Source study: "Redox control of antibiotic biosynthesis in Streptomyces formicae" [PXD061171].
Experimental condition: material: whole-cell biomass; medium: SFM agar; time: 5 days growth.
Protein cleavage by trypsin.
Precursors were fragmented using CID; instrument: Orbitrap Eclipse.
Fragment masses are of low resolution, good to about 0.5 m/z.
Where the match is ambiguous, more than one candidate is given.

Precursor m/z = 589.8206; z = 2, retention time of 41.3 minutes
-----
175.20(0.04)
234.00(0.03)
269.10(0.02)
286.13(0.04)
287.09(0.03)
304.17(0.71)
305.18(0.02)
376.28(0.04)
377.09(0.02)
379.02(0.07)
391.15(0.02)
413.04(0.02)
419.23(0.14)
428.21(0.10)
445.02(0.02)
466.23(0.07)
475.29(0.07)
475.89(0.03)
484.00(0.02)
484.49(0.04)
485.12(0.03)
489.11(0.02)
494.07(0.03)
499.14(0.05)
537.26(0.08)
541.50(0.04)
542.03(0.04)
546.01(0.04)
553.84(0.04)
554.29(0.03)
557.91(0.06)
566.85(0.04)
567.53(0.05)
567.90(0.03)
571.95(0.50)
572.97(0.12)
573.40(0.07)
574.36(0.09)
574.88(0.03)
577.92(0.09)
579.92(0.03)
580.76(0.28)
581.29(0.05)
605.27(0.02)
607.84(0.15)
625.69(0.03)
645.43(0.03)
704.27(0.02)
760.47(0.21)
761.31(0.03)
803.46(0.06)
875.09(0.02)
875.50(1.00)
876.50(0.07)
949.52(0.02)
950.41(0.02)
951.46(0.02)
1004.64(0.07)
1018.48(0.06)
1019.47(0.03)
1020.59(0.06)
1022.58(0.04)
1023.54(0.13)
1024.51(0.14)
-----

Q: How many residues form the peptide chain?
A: Residue count: 8.

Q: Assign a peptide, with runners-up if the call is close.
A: {"[+304.2071]-AVVADDER": "99%"}

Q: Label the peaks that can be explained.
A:
y1	175.20
y2-H2O	286.13
y2	304.17
b1	376.28
y3	419.23
b2	475.29
b3	574.36
prec-H2O++	580.76
y5	605.27
b4	645.43
b5	760.47
b5 isotope	761.31
y7	803.46
b6	875.50
b6 isotope	876.50
b7	1004.64